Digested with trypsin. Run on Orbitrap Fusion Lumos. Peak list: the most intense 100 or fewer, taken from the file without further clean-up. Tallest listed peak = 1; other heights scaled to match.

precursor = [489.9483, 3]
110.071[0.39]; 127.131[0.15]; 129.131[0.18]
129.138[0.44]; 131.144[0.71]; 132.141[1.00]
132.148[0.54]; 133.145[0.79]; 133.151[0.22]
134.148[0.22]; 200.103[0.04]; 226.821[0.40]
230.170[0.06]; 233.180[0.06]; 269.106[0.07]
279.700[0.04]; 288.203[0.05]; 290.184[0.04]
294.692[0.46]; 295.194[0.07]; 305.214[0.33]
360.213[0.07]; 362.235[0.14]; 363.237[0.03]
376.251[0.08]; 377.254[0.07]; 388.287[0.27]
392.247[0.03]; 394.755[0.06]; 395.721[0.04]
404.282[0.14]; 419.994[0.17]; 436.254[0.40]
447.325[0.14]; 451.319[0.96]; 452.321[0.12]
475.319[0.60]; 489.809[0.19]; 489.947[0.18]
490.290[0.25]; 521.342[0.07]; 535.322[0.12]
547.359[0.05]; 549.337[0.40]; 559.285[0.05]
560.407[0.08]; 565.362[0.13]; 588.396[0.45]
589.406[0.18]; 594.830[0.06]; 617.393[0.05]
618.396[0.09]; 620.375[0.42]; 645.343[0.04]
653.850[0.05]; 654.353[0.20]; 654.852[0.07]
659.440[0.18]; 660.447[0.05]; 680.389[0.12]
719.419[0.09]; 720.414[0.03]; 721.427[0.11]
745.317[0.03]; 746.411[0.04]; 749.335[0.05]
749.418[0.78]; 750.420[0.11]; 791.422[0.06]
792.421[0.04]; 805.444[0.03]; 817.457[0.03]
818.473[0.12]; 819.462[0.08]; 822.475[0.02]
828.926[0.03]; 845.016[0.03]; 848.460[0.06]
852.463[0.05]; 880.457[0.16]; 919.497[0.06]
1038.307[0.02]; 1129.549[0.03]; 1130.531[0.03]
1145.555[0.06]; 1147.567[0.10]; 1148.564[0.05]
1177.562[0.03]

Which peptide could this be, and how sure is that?
(tmtpro)-MIAEMHK(tmtpro)
Confidence: almost certain, 99%
Alternative assignments: none in contention

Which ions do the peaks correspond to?
451.32 [y1], 294.69 [y2^2], 719.42 [y3], 360.21 [y3^2], 848.46 [y4], 919.50 [y5], 436.25 [b1], 549.34 [b2], 620.38 [b3], 749.42 [b4], 880.46 [b5], 521.34 [a2], 721.43 [a4], 852.46 [a5], 489.95 [precursor^3], 269.11 [internal MH], 110.07 [imm(H)], 305.21 [cleaved tag], 127.13 [reporter ion], 129.13 [reporter ion], 129.14 [reporter ion], 131.14 [reporter ion], 132.14 [reporter ion], 132.15 [reporter ion], 133.15 [reporter ion], 133.15 [reporter ion], 134.15 [reporter ion], 295.19 [y2^2 M+1], 452.32 [y1 M+1], 750.42 [b4 M+1]

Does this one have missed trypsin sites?
No site was missed.